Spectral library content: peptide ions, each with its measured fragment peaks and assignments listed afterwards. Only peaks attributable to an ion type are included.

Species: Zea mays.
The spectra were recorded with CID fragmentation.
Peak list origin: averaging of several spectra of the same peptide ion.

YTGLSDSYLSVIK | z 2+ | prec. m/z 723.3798
237.119 0.170 a(2)
265.114 0.183 b(2)
304.123 0.272 b(3)-H2O
322.134 0.235 b(3)
407.223 0.280 a(4)
435.217 0.155 b(4)
446.289 0.185 y(4)
559.372 0.129 y(5)
641.840 0.160 y(12)^2
642.342 0.165 y(12)^2 13C
714.362 0.329 p-H2O^2
809.465 0.292 y(7)
924.492 0.417 y(8)
1011.523 1.000 y(9)
1124.611 0.125 y(10)
1125.605 0.125 y(10) 13C
1181.628 0.582 y(11)
1282.678 0.108 y(12)
Conf.: 99%

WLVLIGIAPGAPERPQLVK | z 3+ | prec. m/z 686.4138
272.170 0.334 a(2)
300.165 0.417 b(2)
355.227 0.099 internal IGIA
399.232 0.438 b(3)
484.320 0.104 a(4)
512.315 0.299 b(4)
596.336 0.632 y(11)^2
597.403 0.078 a(5)
625.398 0.158 b(5)
631.855 0.404 y(12)^2
680.728 0.152 p-NH3^3
682.417 0.081 b(6)
688.396 0.148 y(13)^2
716.906 1.000 y(14)^2
773.448 0.623 y(15)^2
829.989 0.532 y(16)^2
879.523 0.489 y(17)^2
936.065 0.095 y(18)^2
966.561 0.241 y(8)
1094.617 0.082 y(10)
1191.669 0.361 y(11)
1262.705 0.107 y(12)
Conf.: 99%

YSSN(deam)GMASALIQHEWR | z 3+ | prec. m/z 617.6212
223.102 0.226 a(2)
230.109 0.085 internal ASA
320.112 0.073 b(3)-H2O
343.194 0.089 internal ASAL
361.193 0.141 y(2)
435.148 0.065 b(4)-H2O
490.227 0.104 y(3)
491.264 0.097 y(7)^2
505.233 0.059 y(13)^3
526.774 0.096 y(8)^2
570.291 0.247 y(9)^2
605.808 0.516 y(10)^2
611.613 0.179 p-H2O^3
627.294 0.214 y(4)
628.286 0.152 y(4) 13C
671.339 0.112 y(11)^2
699.839 0.290 y(12)^2
737.352 0.058 y(5)-H2O
738.326 0.100 y(5)-NH3
748.338 0.075 y(13)-H2O^2
748.843 0.077 y(13)-NH3^2
755.344 0.516 y(5)
757.350 0.368 y(13)^2
791.861 0.062 y(14)-H2O^2
800.872 1.000 y(14)^2
835.378 0.074 y(15)-H2O^2
844.378 0.429 y(15)^2
844.890 0.487 y(15)^2 13C
852.307 0.060 b(9)-H2O
868.426 0.379 y(6)
981.510 0.251 y(7)
982.525 0.219 y(7) 13C
1052.551 0.281 y(8)
1139.583 0.293 y(9)
1210.630 0.130 y(10)
Conf.: 99%

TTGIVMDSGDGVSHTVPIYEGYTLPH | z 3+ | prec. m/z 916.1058
242.109 0.326 b(3)-H2O
253.125 0.442 y(2)
260.118 0.446 b(3)
345.208 0.609 a(4)
373.203 0.777 b(4)
444.272 0.342 a(5)
454.257 0.302 b(5)-H2O
472.268 0.584 b(5)
595.289 0.638 y(10)^2
687.337 0.305 y(6)
718.336 0.255 b(7)
770.351 0.219 b(16)-H2O^2
779.354 0.537 b(16)^2
807.388 0.184 y(14)^2
816.380 0.225 y(7)
910.095 0.266 p-H2O^3
971.456 0.209 y(18)^2
979.440 0.271 y(8)
1014.976 0.309 y(19)^2
1072.488 0.612 y(20)^2
1138.005 1.000 y(21)^2
1187.540 0.983 y(22)^2
1189.569 0.838 y(10)
1272.594 0.338 y(24)^2
Conf.: 99%

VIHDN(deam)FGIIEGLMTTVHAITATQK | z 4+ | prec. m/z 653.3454
376.213 0.119 y(3)
548.295 0.145 y(5)
580.261 0.103 b(5)
585.819 0.236 y(11)^2
651.338 0.337 y(12)^2
661.377 0.129 y(6)
707.880 0.141 y(13)^2
727.331 0.180 b(6)
732.415 0.230 y(7)
736.389 0.766 y(14)^2
756.357 0.119 a(7)
784.353 1.000 b(7)
791.906 0.182 y(15)-H2O^2
800.911 0.516 y(15)^2
857.454 0.194 y(16)^2
897.433 0.986 b(8)
968.538 0.128 y(9)
1010.517 0.177 b(9)
1069.582 0.088 y(10)
1170.634 0.096 y(11)
1196.576 0.077 b(11)
Conf.: 99%